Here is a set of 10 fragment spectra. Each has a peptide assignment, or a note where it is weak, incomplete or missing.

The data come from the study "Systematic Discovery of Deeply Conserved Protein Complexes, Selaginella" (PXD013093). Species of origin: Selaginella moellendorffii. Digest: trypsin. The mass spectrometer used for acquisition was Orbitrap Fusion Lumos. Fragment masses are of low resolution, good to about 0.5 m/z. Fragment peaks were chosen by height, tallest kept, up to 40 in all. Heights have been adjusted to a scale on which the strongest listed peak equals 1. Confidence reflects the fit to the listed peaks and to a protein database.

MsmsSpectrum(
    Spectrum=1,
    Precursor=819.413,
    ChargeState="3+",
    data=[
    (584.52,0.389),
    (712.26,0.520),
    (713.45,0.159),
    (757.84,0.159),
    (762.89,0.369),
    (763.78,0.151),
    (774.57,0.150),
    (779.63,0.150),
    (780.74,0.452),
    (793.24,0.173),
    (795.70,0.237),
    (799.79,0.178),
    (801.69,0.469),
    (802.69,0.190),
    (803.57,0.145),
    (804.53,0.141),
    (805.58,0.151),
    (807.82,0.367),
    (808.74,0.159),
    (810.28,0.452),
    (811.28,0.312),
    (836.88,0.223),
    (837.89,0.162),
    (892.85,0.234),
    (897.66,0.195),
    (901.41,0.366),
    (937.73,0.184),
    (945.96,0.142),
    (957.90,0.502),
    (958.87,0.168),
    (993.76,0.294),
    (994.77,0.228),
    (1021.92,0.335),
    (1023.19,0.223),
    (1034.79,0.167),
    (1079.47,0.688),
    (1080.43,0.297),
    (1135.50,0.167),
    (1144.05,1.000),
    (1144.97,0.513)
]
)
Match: AVEDQLQLHPSAPQYSFQELR (prob. 99%)
Identified fragments: 584.52 y9²⁺, 712.26 y12²⁺, 757.84 b14²⁺, 762.89 y19³⁺, 780.74 y13²⁺, 836.88 y14²⁺, 897.66 b8, 901.41 y15²⁺, 957.90 y16²⁺, 1021.92 y17²⁺, 1079.47 y18²⁺, 1144.05 y19²⁺

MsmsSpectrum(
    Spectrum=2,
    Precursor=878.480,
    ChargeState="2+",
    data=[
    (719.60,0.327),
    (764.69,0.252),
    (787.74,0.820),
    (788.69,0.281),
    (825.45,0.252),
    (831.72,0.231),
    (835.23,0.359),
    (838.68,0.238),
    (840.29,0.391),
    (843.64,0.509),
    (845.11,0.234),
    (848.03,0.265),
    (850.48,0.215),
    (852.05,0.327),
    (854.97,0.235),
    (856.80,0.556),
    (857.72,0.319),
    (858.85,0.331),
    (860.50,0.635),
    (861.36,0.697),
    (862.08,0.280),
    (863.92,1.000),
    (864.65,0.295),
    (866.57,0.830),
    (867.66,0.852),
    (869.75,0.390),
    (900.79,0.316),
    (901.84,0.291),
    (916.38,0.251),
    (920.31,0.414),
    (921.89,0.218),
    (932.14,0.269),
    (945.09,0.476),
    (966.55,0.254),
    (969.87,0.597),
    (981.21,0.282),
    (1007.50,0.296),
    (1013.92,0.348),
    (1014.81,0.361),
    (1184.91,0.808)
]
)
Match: DVGTEQLLLGLIAEER (prob. 60%)
Identified fragments: 787.74 y7, 788.69 y7 13C, 838.68 b8-H2O, 856.80 b8, 857.72 b8 13C, 869.75 parent-H2O²⁺, 900.79 y8, 969.87 b9, 1013.92 y9

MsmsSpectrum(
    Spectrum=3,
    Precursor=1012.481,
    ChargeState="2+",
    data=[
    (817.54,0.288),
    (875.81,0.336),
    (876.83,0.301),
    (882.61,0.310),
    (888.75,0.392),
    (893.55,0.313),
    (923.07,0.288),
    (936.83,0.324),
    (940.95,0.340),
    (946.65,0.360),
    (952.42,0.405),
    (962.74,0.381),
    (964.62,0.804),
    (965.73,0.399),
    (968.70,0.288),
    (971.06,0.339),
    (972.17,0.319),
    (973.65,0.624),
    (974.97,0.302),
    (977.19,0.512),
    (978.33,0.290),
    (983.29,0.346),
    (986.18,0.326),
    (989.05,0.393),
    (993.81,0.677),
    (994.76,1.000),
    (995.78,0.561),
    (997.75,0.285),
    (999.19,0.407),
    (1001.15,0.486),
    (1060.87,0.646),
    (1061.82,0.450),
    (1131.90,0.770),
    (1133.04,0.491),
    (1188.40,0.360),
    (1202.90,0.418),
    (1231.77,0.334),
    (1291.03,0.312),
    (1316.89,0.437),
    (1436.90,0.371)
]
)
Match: DDIDEM[Oxidation]SAASSNVLTQALK (prob. 90%)
Identified fragments: 893.55 b8, 964.62 b9, 965.73 b9 13C, 973.65 y9, 1060.87 y10, 1061.82 y10 13C, 1131.90 y11, 1133.04 y11 13C, 1202.90 y12, 1436.90 y14

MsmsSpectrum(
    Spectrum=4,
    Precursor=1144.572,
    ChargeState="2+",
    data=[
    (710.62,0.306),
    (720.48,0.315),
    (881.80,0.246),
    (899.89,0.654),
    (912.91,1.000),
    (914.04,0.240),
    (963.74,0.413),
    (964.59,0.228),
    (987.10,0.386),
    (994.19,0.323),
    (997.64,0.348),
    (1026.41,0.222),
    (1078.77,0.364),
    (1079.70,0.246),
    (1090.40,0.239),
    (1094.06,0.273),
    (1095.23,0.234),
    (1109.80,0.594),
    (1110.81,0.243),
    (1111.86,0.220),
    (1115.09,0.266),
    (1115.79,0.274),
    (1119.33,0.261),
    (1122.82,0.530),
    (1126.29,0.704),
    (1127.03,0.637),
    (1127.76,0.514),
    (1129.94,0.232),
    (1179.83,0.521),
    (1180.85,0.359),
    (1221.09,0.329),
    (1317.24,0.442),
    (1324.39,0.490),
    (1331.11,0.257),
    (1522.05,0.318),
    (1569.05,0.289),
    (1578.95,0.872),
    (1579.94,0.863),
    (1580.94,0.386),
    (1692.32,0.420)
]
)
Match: GAEILLLGDNITDGWTDDLEK (prob. 90%)
Identified fragments: 710.62 b7, 720.48 y6, 963.74 y8, 964.59 y8 13C, 1078.77 y9, 1079.70 y9 13C, 1109.80 b11, 1110.81 b11 13C, 1179.83 y10, 1180.85 y10 13C, 1522.05 y13, 1569.05 b15, 1578.95 y14, 1579.94 y14 13C

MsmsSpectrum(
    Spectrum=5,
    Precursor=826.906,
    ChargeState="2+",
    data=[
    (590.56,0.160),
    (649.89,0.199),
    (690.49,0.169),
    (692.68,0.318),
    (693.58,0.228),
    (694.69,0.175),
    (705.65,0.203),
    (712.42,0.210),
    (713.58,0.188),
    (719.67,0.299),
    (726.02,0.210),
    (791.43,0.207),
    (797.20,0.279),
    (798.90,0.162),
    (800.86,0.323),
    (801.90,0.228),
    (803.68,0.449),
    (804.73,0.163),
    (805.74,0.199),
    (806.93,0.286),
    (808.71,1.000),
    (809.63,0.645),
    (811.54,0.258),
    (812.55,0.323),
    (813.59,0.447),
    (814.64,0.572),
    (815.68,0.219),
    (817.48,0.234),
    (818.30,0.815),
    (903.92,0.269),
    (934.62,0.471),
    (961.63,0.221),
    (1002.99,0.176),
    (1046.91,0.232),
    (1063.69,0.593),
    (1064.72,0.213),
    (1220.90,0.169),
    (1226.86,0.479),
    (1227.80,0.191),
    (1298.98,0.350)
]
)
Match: LAELYEIEEEWTK (prob. 90%)
Identified fragments: 590.56 b5, 692.68 y5, 719.67 b6, 814.64 b7-H2O, 815.68 b7-H2O 13C, 818.30 parent-H2O²⁺, 934.62 y7, 961.63 b8, 1063.69 y8, 1064.72 y8 13C, 1226.86 y9, 1227.80 y9 13C

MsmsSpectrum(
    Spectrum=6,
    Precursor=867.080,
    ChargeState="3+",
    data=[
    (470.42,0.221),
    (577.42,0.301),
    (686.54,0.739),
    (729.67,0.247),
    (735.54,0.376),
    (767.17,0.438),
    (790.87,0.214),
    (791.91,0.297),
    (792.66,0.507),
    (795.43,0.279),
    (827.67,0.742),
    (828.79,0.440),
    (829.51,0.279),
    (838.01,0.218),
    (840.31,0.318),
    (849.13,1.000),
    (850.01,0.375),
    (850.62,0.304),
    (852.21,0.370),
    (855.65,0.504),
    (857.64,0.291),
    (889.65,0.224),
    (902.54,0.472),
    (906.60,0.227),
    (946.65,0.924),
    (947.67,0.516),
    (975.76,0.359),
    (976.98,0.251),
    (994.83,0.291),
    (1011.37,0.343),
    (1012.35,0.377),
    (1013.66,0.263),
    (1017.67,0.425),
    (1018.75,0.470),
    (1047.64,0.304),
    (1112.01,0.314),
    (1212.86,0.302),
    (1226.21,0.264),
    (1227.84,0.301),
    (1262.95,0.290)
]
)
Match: TAGADVVGGEELIEQIAGGFM[Oxidation]EFDK (prob. 60%)
Identified fragments: 735.54 b15²⁺, 791.91 b16²⁺, 827.67 b17²⁺, 829.51 a10, 857.64 b10, 889.65 y7, 946.65 y8, 947.67 y8 13C, 1017.67 y9, 1212.86 b13

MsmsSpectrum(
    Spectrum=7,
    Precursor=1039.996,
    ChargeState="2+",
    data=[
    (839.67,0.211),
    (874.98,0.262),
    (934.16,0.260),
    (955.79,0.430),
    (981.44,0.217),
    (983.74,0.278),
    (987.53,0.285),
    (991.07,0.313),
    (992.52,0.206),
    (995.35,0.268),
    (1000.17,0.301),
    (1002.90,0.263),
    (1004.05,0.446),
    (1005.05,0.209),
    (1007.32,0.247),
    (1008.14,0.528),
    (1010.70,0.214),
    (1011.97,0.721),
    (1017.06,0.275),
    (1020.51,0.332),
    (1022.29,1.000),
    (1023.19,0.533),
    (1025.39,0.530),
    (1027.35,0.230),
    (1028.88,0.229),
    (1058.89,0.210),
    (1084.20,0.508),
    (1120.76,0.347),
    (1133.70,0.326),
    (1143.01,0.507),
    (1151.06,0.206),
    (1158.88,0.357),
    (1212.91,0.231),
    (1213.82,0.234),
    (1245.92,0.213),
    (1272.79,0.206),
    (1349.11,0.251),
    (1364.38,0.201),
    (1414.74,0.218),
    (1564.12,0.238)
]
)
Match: ETGDIYSTQEPQLAFHSR (prob. 90%)
Identified fragments: 995.35 b9, 1084.20 y9

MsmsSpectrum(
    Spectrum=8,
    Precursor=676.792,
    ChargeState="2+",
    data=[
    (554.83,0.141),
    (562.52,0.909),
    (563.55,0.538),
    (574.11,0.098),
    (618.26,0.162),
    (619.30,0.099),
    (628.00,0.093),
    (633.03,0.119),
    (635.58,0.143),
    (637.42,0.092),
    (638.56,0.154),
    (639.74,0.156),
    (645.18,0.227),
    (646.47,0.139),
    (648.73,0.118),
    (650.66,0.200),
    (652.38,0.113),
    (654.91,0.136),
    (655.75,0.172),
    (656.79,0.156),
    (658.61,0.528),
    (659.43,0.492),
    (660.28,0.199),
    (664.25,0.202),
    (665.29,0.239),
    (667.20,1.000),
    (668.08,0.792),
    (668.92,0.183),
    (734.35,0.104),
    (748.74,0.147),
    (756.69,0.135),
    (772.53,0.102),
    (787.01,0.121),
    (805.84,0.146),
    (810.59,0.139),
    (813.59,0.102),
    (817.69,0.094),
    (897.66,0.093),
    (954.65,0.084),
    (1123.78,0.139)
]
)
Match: DNPEYWDSQAK (prob. 90%)
Identified fragments: 562.52 y9²⁺, 734.35 y6

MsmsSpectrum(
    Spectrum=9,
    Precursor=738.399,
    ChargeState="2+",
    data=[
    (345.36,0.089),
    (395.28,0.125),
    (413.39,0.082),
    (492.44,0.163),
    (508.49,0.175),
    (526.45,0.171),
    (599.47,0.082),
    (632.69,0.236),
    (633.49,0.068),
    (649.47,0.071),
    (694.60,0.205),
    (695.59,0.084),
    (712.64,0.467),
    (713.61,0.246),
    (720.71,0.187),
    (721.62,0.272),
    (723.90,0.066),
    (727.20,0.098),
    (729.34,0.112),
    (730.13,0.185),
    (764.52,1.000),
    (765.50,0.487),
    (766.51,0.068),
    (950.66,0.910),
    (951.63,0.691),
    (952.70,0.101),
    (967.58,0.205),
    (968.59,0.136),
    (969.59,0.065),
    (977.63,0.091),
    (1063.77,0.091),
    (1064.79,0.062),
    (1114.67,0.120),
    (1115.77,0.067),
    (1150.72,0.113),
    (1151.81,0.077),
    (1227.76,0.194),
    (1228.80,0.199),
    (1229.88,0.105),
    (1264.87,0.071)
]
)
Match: VILSLWPETDFR (prob. 90%)
Identified fragments: 395.28 b4-H2O, 413.39 b4, 508.49 b5-H2O, 526.45 b5, 632.69 y10²⁺, 649.47 y5-H2O, 694.60 b6-H2O, 695.59 b6-H2O 13C, 712.64 b6, 713.61 b6 13C, 729.34 parent-H2O²⁺, 764.52 y6, 765.50 y6 13C, 950.66 y7, 951.63 y7 13C, 1063.77 y8, 1064.79 y8 13C, 1150.72 y9, 1151.81 y9 13C

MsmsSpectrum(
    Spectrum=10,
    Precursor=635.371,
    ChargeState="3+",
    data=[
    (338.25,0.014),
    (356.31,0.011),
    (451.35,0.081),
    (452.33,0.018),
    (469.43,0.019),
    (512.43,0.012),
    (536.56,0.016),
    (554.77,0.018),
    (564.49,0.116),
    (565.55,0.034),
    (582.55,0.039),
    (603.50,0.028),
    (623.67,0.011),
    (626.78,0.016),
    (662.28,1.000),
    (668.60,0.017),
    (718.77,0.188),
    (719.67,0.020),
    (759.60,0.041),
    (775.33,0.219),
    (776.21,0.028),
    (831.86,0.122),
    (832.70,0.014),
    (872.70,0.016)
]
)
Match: ELILIPSTGGGAVSHLIAR (prob. 60%)
Identified fragments: 451.35 b4-H2O, 452.33 b4-H2O 13C, 564.49 b5-H2O, 565.55 b5-H2O 13C, 582.55 b5, 662.28 y14²⁺, 718.77 y15²⁺, 775.33 y16²⁺, 831.86 y17²⁺